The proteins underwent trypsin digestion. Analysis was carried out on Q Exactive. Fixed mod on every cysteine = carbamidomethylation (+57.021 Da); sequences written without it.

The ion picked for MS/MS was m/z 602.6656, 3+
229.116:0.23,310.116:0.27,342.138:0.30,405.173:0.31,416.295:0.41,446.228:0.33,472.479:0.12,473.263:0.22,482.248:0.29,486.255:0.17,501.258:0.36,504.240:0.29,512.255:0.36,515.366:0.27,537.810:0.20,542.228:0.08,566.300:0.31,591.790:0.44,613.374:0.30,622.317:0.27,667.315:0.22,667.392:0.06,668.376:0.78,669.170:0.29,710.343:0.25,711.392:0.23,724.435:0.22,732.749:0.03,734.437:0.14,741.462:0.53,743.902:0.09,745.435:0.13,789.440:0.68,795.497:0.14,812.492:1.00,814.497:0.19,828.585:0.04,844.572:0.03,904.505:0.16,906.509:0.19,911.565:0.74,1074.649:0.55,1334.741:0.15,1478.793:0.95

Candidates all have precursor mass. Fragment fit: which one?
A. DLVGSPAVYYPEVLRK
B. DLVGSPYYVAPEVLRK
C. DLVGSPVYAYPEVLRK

Answer: B
Matched b and y ions: 8 for A, 12 for B and 8 for C.

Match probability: 99%
What each peak is:
y3 +LRK 416.295
y4 +V 515.366
y6 +PE 741.462
y7 +A 812.492
y8 +V 911.565
y9 +Y 1074.649
y9^2 537.810
y11 +PY 1334.741
y12^2 +S 711.392
y13 +G 1478.793
y14^2 +V 789.440
b2 +DL 229.116
y6-NH3 724.435
internal GSPY 405.173